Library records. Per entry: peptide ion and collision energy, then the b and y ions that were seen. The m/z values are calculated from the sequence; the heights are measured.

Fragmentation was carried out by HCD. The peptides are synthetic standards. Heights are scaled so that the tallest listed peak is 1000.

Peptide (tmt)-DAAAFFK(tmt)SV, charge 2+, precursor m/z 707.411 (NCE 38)
(345.197, 1000) b1
(558.308, 980) b4
(705.377, 850) b5
(487.271, 810) b3
(605.355, 770) b7^2
(416.234, 700) b2
(709.445, 480) y4
(562.376, 400) y3
(852.445, 390) b6
(856.513, 380) y5
(927.550, 380) y6
(1069.624, 370) y8
(648.871, 350) b8^2
(998.587, 270) y7

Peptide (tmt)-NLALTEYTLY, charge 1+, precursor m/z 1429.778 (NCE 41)
(344.213, 1000) b1
(528.334, 960) b3
(457.297, 850) b2
(641.418, 310) b4
(742.466, 140) b5
(871.509, 110) b6
(1034.572, 10) b7

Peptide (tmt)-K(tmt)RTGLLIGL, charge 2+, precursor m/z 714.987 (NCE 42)
(564.387, 1000) b6^2
(507.845, 875) b5^2
(451.303, 271) b4^2
(620.929, 250) b7^2
(189.123, 229) y2
(842.546, 188) y8
(649.440, 167) b8^2
(587.428, 104) b1
(132.102, 83) y1
(1014.682, 83) b5
(302.207, 62) y3
(1127.766, 62) b6
(528.376, 42) y5
(585.397, 42) y6
(686.445, 21) y7

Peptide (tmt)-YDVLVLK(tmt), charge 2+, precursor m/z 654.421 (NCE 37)
(508.260, 1000) b2
(376.276, 710) y1
(489.360, 540) y2
(720.413, 470) b4
(607.329, 390) b3
(819.481, 360) b5
(588.428, 330) y3
(393.234, 260) b1
(701.512, 240) y4
(800.581, 220) y5
(915.608, 130) y6
(932.565, 130) b6

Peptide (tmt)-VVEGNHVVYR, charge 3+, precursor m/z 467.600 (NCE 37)
(437.251, 1000) y3
(728.414, 800) b5
(536.319, 780) y4
(175.119, 550) y1
(329.239, 400) b1
(614.371, 320) b4
(428.307, 310) b2
(557.350, 270) b3
(338.182, 200) y2
(337.193, 170) y5^2
(433.240, 170) b6^2
(673.378, 90) y5
(844.442, 40) y7
(973.485, 40) y8
(482.774, 30) b7^2
(1072.553, 30) y9
(422.725, 20) y7^2
(536.780, 20) y9^2
(787.421, 20) y6
(865.473, 10) b6

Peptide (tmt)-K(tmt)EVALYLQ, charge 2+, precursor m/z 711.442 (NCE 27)
(638.407, 1000) b7^2
(581.865, 800) b6^2
(500.334, 280) b5^2
(147.076, 150) y1
(260.160, 150) y2
(443.792, 80) b4^2
(999.660, 70) b5
(1162.724, 70) b6
(1275.808, 50) b7
(423.224, 40) y3
(886.576, 30) b4
(716.471, 20) b2
(815.539, 20) b3
(536.308, 10) y4
(587.428, 10) b1